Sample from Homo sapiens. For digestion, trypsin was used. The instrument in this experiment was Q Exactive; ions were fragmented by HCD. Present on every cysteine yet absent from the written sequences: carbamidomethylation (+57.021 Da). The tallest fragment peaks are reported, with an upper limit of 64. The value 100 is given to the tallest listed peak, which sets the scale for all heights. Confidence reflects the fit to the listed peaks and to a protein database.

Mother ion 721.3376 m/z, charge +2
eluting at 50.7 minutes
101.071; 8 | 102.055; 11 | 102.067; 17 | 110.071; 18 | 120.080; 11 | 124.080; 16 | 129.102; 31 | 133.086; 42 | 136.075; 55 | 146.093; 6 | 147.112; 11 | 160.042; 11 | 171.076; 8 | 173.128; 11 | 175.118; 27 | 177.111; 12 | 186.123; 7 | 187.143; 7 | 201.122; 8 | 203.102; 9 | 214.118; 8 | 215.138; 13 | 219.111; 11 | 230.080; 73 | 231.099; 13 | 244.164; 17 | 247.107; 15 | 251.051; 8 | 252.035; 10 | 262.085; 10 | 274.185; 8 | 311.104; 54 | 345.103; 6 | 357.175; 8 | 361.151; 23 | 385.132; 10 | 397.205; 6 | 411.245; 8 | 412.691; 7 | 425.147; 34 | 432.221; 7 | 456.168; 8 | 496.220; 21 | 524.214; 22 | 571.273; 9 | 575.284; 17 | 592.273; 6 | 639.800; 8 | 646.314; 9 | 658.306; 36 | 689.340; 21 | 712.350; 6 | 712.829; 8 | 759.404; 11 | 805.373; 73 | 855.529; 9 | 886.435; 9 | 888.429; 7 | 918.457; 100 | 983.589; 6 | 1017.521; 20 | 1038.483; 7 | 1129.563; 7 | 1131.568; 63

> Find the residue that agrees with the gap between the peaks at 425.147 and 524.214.
That is a gap of 99.067, so it matches valine (V) (residue mass 99.068).

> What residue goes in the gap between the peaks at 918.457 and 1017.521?
The residue mass of valine (V) is 99.068, which matches the gap of 99.064.

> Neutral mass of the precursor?
The calculation (m/z − 1.00728) × 2 returns 1440.661 Da.

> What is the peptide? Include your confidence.
YM[Oxidation]NVLFSCHVR
Match probability: 99%

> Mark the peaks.
110.07 (H immonium); 120.08 (F immonium); 136.08 (Y immonium); 175.12 (y1); 186.12 (int NV-CO); 214.12 (int NV); 247.11 (b2-CH4SO); 262.09 (int M[Oxidation]N); 274.19 (y2); 311.10 (b2); 361.15 (b3-CH4SO); 411.25 (y3); 425.15 (b3); 496.22 (a4); 524.21 (b4); 571.27 (y4); 639.80 (y10++); 658.31 (y5); 689.34 (prec-CH4SO++); 712.83 (prec-NH3++); 805.37 (y6); 918.46 (y7); 1017.52 (y8); 1131.57 (y9)

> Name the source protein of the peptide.
Unconventional myosin-Id (MYO1D, O94832), residues 854 to 864.

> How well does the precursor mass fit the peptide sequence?
The calculated m/z is 721.3394, so the error is -2.5 ppm.

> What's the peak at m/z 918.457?
The peak at m/z 918.457 is assigned to y7, which represents the last 7 residues (LFSCHVR), charge 1+.